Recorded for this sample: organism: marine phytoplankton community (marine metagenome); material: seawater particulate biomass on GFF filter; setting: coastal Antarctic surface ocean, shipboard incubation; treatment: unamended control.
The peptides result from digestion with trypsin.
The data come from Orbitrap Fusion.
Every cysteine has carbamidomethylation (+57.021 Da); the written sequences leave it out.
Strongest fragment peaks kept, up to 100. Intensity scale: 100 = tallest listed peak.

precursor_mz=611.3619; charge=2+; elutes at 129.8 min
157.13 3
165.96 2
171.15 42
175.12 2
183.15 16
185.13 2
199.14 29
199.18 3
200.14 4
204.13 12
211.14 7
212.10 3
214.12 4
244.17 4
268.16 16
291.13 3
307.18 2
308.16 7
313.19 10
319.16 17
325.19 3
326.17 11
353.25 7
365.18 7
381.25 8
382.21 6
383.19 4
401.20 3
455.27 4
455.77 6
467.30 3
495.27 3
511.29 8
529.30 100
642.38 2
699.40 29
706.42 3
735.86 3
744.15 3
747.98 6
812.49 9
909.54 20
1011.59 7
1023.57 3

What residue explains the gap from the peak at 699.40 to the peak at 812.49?
The gap is 113.09, which matches leucine or isoleucine (L/I), residue mass 113.08.

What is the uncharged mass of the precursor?
Applying (m/z − 1.00728) × 2 yields 1220.709 Da.

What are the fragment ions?
y2 at 204.13 | y3 at 319.16 | y5 at 529.30 | y7 at 699.40 | y8 at 812.49 | y9 at 909.54 | y9^2+ at 455.27 | b2 at 199.14 | b3 at 313.19 | y5-H2O at 511.29 | a2 at 171.15 | LA-CO internal at 157.13 | PL-CO internal at 183.15 | LA internal at 185.13 | PL internal at 211.14 | NP internal at 212.10 | VN internal at 214.12 | AVP internal at 268.16 | NPL internal at 325.19 | PID internal at 326.17 | PLAV internal at 381.25 | PIDG internal at 383.19

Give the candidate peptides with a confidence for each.
VVNPLAVPIDGK 99%

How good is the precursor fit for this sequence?
Against the calculated m/z of 611.3637, the error is -3.0 ppm.

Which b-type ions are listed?
b2 and b3.

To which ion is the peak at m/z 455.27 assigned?
That peak, m/z 455.27, is y9^2+: the last 9 residues (PLAVPIDGK), charge 2+.

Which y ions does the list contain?
y2, y3, y5, y7, y8 and y9.